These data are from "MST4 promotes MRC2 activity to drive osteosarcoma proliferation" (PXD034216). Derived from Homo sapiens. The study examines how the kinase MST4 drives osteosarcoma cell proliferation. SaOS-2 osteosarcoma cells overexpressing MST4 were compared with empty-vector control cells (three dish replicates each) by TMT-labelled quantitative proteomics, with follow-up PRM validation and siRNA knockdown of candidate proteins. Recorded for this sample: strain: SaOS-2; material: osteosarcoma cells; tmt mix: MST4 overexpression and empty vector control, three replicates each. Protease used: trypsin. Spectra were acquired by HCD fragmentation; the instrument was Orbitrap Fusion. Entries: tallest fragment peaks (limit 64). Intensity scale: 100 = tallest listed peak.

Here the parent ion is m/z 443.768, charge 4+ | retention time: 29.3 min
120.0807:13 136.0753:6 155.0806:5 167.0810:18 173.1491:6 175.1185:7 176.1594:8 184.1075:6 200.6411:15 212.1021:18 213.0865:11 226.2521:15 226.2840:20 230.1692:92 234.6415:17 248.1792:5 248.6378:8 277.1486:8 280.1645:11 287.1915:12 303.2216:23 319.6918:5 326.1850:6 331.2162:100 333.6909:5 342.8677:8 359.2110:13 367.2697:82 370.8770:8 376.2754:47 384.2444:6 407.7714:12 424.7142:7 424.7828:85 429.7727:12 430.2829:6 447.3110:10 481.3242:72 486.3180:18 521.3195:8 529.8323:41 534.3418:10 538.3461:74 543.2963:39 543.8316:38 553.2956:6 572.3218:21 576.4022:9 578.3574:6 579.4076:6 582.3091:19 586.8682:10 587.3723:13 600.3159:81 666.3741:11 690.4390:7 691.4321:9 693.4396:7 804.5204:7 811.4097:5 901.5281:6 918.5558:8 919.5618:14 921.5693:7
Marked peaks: 376.2754: y1, 367.2697: y2++, 424.7828: y3++, 481.3242: y4++, 538.3461: y5++, 586.8682: y6++, 331.2162: b1, 543.2963: b3, 600.3159: b4, 811.4097: b6, 529.8323: y5-NH3++, 578.3574: y6-NH3++, 582.3091: b4-H2O, 303.2216: a1, 572.3218: a4, 155.0806: internal GP, 184.1075: internal PN-CO, 212.1021: internal PN, 213.0865: internal PN[Deamidated], 230.1692: tag ion, 587.3723: y6++ 13C
Peptide: [TMT6plex]-TPN[Deamidated]GPNIDK[TMT6plex]K[TMT6plex]
Confidence in the match: 98%
Modified residues: a TMT 6/10/11-plex tag on the N-terminus, deamidation on N3, a TMT 6/10/11-plex tag on K9 and a TMT 6/10/11-plex tag on K10
Calculated mass: 1771.0448 Da
Intensity explained: 66%
Bonds covered: 8 of 9
Protein's organism: Homo sapiens
Order taken from the database: P2-N3